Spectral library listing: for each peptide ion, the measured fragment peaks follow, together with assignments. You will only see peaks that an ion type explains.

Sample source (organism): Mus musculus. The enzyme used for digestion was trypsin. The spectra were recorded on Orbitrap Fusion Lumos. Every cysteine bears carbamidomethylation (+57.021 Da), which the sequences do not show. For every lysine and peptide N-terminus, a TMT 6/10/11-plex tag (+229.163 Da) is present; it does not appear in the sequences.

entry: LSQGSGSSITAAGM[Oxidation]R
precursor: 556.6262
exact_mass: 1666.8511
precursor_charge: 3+
mz_array: [158.093,175.119,230.171,315.178,315.260,343.255,379.177,386.216,412.276,430.287,450.213,457.253,521.251,558.301,558.346,587.371,615.368,622.299,671.384,674.406,702.400,758.417,759.421,818.459,828.444,846.454,905.493,915.475,933.487]
intensity_array: [8,28,100,15,6,25,12,31,9,22,19,49,18,91,23,4,35,29,19,8,20,14,28,12,12,19,10,36,24]
assignment: ["y1-NH3+","y1+","intact tag","y3-CH4SO+","a1+","b1+","y3+","y4-CH4SO+","b2-H2O+","b2+","y4+","y5-CH4SO+","y5+","y6-CH4SO+","b3+","a4+","b4+","y6+","y7-CH4SO+","a5+","b5+","y8-CH4SO+","b6+","a7+","b7-H2O+","b7+","a8+","b8-H2O+","b8+"]
Estimated confidence: confident